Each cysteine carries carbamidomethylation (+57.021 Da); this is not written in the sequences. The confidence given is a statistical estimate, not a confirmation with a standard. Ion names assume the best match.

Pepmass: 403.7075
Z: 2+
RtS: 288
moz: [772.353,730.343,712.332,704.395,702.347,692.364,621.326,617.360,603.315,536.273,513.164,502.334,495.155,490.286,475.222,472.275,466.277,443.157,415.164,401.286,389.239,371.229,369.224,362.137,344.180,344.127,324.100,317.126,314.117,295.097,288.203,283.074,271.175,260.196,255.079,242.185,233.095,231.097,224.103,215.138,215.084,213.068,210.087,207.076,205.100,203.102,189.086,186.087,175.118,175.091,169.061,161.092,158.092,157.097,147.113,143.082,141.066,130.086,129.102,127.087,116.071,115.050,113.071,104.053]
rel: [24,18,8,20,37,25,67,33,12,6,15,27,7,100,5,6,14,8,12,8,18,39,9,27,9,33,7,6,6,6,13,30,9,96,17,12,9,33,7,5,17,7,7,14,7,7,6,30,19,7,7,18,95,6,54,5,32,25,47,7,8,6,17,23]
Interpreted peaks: 147.113 = y1 +K, 260.196 = y2 +L, 389.239 = y3 +E, 490.286 = y4 +T, 621.326 = y5 +M, 692.364 = y6 +A, 186.087 = b2 +NA, 317.126 = b3 +M, 129.102 = y1-H2O, 130.086 = y1-NH3, 242.185 = y2-H2O, 371.229 = y3-H2O, 472.275 = y4-H2O, 603.315 = y5-H2O, 169.061 = b2-NH3, 158.092 = a2, 203.102 = internal TE-CO, 205.100 = internal MT-CO, 215.084 = internal MT-H2O, 231.097 = internal TE, 233.095 = internal MT, 344.127 = internal MTE-H2O, 344.180 = internal TEL, 362.137 = internal MTE, 475.222 = internal MTEL, 104.053 = Imm-M
Top hit: NAMTELK [99%]
Chemical formula: C33H59N9O12S
Calculated monoisotopic mass: 805.4004 Da
Intensity explained: 62%
Bond coverage: 6 of 6
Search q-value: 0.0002
Neutral mass: 805.400 Da

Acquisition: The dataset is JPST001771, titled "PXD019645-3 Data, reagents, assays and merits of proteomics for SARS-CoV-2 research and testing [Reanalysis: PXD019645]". Sample conditions: material: cells. The peptides come from proteins digested with trypsin. Instrument for these spectra: Orbitrap Fusion Lumos.